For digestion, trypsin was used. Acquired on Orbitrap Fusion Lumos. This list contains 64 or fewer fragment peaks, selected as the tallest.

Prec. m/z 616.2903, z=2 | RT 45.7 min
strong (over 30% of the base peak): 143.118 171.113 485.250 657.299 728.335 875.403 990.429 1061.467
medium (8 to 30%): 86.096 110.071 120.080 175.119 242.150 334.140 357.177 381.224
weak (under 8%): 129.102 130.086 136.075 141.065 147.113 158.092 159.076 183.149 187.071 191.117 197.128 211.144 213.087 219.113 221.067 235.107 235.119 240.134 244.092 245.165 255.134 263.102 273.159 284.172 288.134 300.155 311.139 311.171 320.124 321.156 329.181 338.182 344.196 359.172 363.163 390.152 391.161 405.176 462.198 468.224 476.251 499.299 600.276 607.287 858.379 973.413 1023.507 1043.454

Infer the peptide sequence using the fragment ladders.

Taking the precursor at m/z 616.2903 with its charge of 2+, we get a neutral mass of 1230.566 Da.

y-ion ladder, read starting at the C-terminus, from H2O plus a proton (19.018):
y1 175.119: +156.101 = R
y2 338.182: +163.063 = Y
y3 485.250: +147.068 = F
y4 600.276: +115.026 = D
y5 657.299: +57.023 = G
y6 728.335: +71.036 = A
y7 875.403: +147.068 = F
y8 990.429: +115.026 = D
y9 1061.467: +71.038 = A
How far from the last y ion to MH+? 170.11 = perhaps A + V, or G + L/I (order unknown)

b series, reading in from the N-terminus, initial value a proton (1.007):
b2 171.113: +170.106 = perhaps A + V, or G + L/I (order unknown)
b3 242.150: +71.037 = A
b4 357.177: +115.027 = D

So far the sequence reads (170.106 Da)ADFAGDFYR, with masses in place of the unread parts.

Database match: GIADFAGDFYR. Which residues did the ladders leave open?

170.106 = GI (calculated 170.106)
The peptide's calculated mass is 1230.567 Da.

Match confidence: high
Peak identities:
- L/I immonium, 86.096
- F immonium, 120.080
- Y immonium, 136.075
- a2, 143.118
- y1-NH3, 158.092
- int AD-CO, 159.076
- b2, 171.113
- y1, 175.119
- int AD, 187.071
- int FA-CO, 191.117
- int FA, 219.113
- int DF-CO, 235.107
- b3, 242.150
- int AGD, 244.092
- int DF, 263.102
- int IAD, 300.155
- int FY, 311.139
- int GDF, 320.124
- y2-NH3, 321.156
- a4, 329.181
- int ADF, 334.140
- y2, 338.182
- b4, 357.177
- int DFAG, 391.161
- int ADFA, 405.176
- y3-NH3, 468.224
- y3, 485.250
- y4, 600.276
- precursor-H2O++, 607.287
- y5, 657.299
- y6, 728.335
- y7-NH3, 858.379
- y7, 875.403
- y8-NH3, 973.413
- y8, 990.429
- y9-H2O, 1043.454
- y9, 1061.467